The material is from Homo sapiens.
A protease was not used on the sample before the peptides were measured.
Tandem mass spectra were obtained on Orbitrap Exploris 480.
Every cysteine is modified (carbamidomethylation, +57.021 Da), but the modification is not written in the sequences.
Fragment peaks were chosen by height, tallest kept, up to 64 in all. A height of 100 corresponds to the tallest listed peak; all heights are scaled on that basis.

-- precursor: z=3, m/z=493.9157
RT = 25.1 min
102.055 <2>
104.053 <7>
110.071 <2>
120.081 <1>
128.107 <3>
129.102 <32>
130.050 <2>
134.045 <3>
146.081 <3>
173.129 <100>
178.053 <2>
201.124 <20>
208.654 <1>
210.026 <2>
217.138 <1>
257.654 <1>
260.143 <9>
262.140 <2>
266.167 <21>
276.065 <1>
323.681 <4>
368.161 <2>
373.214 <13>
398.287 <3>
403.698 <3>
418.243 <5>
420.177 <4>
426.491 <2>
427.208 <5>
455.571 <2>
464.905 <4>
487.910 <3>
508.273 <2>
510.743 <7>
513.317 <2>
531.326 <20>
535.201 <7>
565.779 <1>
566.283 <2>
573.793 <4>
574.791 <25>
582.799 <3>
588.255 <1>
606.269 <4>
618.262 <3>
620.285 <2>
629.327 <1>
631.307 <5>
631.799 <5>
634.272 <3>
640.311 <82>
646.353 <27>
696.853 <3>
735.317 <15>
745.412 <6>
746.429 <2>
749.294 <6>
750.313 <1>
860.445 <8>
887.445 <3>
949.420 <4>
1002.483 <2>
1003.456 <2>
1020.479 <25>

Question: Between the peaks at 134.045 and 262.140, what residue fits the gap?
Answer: With a residue mass of 128.095, lysine (K) matches the gap of 128.095.

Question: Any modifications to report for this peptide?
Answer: No modification to report.

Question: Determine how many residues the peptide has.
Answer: It contains 12 residues.

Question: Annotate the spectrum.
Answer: 134.045 is y1 +D, 262.140 is y2 +K, 418.243 is y3 +R, 531.326 is y4 +I, 266.167 is y4^2, 646.353 is y5 +D, 323.681 is y5^2, 373.214 is y6^2 +V, 860.445 is y7 +D, 1020.479 is y8 +C, 510.743 is y8^2, 574.791 is y9^2 +K, 640.311 is y10^2 +M, 427.208 is y10^3, 696.853 is y11^2 +I, 464.905 is y11^3, 201.124 is b2 +SI, 620.285 is b5 +MKC, 735.317 is b6 +D, 368.161 is b6^2, 949.420 is b8 +VD, 513.317 is y4-18, 257.654 is y4-17^2, 629.327 is y5-17, 1003.456 is y8-17, 566.283 is y9-17^2, 631.307 is y10-18^2, 631.799 is y10-17^2, 173.129 is a2, 487.910 is precursor-18^3, 260.143 is int MK, 276.065 is int CD, 398.287 is int IRK, 535.201 is int MKCD, 104.053 is imm. M

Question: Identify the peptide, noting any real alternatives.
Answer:
* SIMKCDVDIRKD (99%)